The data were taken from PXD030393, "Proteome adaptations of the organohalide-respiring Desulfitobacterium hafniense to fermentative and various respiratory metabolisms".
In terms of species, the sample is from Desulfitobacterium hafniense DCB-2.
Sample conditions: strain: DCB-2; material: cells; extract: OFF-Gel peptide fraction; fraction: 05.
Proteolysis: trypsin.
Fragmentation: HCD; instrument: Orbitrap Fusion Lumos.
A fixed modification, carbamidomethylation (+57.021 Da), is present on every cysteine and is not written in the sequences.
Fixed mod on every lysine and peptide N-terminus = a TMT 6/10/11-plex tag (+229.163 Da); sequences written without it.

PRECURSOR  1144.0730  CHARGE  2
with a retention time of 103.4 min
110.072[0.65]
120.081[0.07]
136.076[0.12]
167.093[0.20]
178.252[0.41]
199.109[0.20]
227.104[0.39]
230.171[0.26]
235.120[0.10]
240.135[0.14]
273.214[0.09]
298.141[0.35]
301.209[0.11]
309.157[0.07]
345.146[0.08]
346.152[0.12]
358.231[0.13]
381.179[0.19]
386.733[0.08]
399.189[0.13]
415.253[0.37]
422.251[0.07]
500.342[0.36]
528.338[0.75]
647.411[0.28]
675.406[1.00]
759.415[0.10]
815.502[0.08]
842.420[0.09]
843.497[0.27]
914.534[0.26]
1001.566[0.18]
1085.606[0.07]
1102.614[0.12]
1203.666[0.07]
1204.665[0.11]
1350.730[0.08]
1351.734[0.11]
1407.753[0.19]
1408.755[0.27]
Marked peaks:
| m/z | ion |
|---|---|
| 345.15 | y2 +YY |
| 301.21 | b1 +A |
| 358.23 | b2 +G |
| 415.25 | b3 +G |
| 528.34 | b4 +L |
| 675.41 | b5 +F |
| 843.50 | b7 +PA |
| 914.53 | b8 +A |
| 1001.57 | b9 +S |
| 1102.61 | b10 +T |
| 1203.67 | b11 +T |
| 1350.73 | b12 +F |
| 1407.75 | b13 +G |
| 273.21 | a1 |
| 500.34 | a4 |
| 647.41 | a5 |
| 815.50 | a7 |
| 199.11 | PE-CO internal |
| 227.10 | PE internal |
| 235.12 | HP internal |
| 240.14 | PAA internal |
| 298.14 | PEA internal |
| 399.19 | PEAT internal |
| 110.07 | imm(H) |
| 120.08 | imm(F) |
| 136.08 | imm(Y) |
| 230.17 | whole tag |
| 1204.67 | b11 13C |
| 1351.73 | b12 13C |
| 1408.76 | b13 13C |
Call: AGGLFPAASTTFGHPEATYY (prob. 0.99)
Elemental formula: C104[13C]4H152N23[15N]O31 | Calculated monoisotopic mass: 2286.1160 Da | Explained intensity: 84% | Cleavages seen: 13 of 19 | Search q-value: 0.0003 | Species: Desulfitobacterium hafniense | Cleavage: one end was not made by the enzyme | Stretches of unproven order: P6-A7, H14-T18